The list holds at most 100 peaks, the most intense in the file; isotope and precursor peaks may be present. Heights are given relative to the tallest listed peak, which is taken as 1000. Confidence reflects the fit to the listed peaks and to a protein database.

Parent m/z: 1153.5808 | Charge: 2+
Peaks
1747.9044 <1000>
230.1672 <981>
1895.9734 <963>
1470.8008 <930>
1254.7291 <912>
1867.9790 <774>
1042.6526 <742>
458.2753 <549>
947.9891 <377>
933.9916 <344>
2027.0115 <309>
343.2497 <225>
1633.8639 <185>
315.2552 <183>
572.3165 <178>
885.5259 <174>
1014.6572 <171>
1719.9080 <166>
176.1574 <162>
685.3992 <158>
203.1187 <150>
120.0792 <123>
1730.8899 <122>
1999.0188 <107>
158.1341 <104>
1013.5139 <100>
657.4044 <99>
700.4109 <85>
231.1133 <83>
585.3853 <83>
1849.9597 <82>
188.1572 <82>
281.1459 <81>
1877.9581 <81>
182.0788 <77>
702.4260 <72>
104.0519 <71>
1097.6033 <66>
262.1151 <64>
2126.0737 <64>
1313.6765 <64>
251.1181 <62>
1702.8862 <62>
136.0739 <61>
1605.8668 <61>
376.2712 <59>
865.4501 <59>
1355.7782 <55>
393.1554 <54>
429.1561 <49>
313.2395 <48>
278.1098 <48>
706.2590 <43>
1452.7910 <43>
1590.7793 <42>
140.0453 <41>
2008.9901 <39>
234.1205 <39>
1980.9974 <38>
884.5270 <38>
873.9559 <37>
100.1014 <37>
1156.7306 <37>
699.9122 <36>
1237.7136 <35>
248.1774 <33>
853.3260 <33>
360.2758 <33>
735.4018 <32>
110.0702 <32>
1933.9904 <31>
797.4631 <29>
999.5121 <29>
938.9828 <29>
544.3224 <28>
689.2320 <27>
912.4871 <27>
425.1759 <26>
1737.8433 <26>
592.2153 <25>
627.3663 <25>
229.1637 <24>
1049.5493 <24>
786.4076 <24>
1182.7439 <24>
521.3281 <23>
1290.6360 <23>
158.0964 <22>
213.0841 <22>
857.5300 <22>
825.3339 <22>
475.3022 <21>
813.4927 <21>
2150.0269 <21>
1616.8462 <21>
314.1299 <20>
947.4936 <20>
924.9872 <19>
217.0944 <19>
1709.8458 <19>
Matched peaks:
ion	m/z
y1	182.0788
y2	281.1459
b1	343.2497
b2	458.2753
b3	572.3165
b4	685.3992
b5	1042.6526
b7	1254.7291
b8	1355.7782
b9	1470.8008
b10	1633.8639
b11	1747.9044
b12++	947.9891
b13++	1013.5139
b7-NH3	1237.7136
b9-H2O	1452.7910
b10-NH3	1616.8462
b11-NH3	1730.8899
b11-H2O++	865.4501
b12-NH3	1877.9581
b12-H2O++	938.9828
b13-NH3	2008.9901
a1	315.2552
a3	544.3224
a4	657.4044
a5	1014.6572
a10	1605.8668
a11	1719.9080
internal MV-CO	203.1187
internal PD	213.0841
internal MV	231.1133
internal NF-CO	234.1205
internal NF	262.1151
internal YN	278.1098
internal PDT	314.1299
internal NFM	393.1554
internal YNF	425.1759
internal PDTD	429.1561
internal NLK[+229.1629]	585.3853
internal PDTDY	592.2153
internal DNLK[+229.1629]	700.4109
internal PDTDYN	706.2590
immonium M	104.0519
immonium F	120.0792
immonium Y	136.0739
tag ion	230.1672
Putative peptide: [+229.1629]-IDNLK[+229.1629]PDTDYNFMVY, probability 0.99
Modifications: a TMT 6/10/11-plex tag on the N-terminus and a TMT 6/10/11-plex tag on K5 | Formula: C100[13C]8H162N20[15N]2O31S | Intensity explained: 65% | Cleavages seen: 13 of 14 | From protein: Neogenin/DCC (A0A0A7LUI7) | Protein positions: 519-533 | Protein's organism: Nematostella vectensis | Cleavage: one end was not made by the enzyme | Residues the ladder does not order: P6-D7

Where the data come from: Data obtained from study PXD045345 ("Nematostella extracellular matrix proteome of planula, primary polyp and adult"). Biological source: Nematostella vectensis. Recorded for this sample: material: decellularized mesoglea (extracellular matrix). Digest: trypsin. MS instrument: Q Exactive.